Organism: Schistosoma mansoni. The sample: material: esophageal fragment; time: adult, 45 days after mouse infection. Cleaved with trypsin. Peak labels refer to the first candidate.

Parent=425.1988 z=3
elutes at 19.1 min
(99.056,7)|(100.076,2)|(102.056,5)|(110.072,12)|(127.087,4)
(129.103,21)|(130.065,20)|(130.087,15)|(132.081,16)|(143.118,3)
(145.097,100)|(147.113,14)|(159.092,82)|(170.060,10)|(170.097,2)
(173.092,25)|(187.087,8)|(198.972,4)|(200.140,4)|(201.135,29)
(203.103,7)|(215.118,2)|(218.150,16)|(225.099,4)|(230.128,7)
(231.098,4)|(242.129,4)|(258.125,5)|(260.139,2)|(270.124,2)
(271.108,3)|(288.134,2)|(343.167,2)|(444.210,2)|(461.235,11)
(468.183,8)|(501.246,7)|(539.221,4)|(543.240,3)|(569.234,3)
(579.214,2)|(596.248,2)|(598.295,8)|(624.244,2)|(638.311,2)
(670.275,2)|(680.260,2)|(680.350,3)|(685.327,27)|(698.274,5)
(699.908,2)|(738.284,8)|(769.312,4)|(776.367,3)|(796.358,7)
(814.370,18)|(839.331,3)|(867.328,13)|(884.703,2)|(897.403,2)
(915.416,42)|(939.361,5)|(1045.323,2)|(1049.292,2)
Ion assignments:
* 147.113 = y1
* 218.150 = y2
* 461.235 = y4
* 598.295 = y5
* 685.327 = y6
* 343.167 = y6++
* 814.370 = y7
* 915.416 = y8
* 173.092 = b2
* 129.103 = y1-H2O
* 130.087 = y1-NH3
* 200.140 = y2-H2O
* 444.210 = y4-NH3
* 796.358 = y7-H2O
* 897.403 = y8-H2O
* 145.097 = a2
* 203.103 = int TE-CO
* 225.099 = int SH
* 230.128 = int AW-CO
* 231.098 = int TE
* 258.125 = int AW
* 260.139 = int WT-CO
* 270.124 = int WT-H2O
* 288.134 = int WT
* 468.183 = int ESHN
* 102.056 = immonium E
* 110.072 = immonium H
* 159.092 = immonium W
Best hit: TAWTESHNEAK
Reliability: 99%
Other possibilities: none found
Mods: none
Calculated mass: 1272.5735 Da
Matched intensity: 70%
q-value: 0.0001